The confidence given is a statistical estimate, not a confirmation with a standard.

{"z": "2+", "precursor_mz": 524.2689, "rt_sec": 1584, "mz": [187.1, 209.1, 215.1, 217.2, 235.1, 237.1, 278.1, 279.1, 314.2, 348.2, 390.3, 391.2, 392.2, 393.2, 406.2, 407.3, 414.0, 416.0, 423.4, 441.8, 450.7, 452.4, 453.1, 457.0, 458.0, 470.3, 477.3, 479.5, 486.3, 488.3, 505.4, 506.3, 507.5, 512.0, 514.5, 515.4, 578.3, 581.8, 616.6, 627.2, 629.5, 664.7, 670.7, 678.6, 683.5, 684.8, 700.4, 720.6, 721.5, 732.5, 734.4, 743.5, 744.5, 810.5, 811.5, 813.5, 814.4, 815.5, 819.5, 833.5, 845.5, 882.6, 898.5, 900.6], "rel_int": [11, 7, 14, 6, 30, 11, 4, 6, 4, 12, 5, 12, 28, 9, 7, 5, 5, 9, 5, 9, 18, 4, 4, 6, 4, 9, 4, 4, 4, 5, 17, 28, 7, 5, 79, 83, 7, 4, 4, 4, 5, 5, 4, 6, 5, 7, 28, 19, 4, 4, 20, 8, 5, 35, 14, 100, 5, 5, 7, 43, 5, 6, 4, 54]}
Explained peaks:
813.5  b7
515.4  parent-H2O(2+)
900.6  b8
833.5  y7
235.1  y2
700.4  b6
734.4  y6
215.1  b2
348.2  y3
187.1  a2
470.3  b4
578.3  y5
217.2  y2-H2O
814.4  b7 M+1
477.3  y4
314.2  b3
Peptide candidates: {"DVVRTELSE": "confident, 99%"}
Mods: none; Calculated monoisotopic mass: 1046.5244 Da; Precursor mass error: -1.1 ppm; From protein: Putative monooxygenase YcnE (ycnE, P94425); Position in protein: 87-95; Protein's organism: Bacillus subtilis; Order not fixed by the main ion series: D1-V2

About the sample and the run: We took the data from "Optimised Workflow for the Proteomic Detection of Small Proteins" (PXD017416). Sampled organism(s): Bacillus subtilis subsp. subtilis str. 168. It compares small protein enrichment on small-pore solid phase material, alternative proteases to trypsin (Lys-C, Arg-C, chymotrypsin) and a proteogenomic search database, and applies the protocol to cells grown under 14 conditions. Proteins were digested with trypsin. Fragmentation was carried out by CID. Fragments were measured at unit resolution, so match them within 0.5 m/z.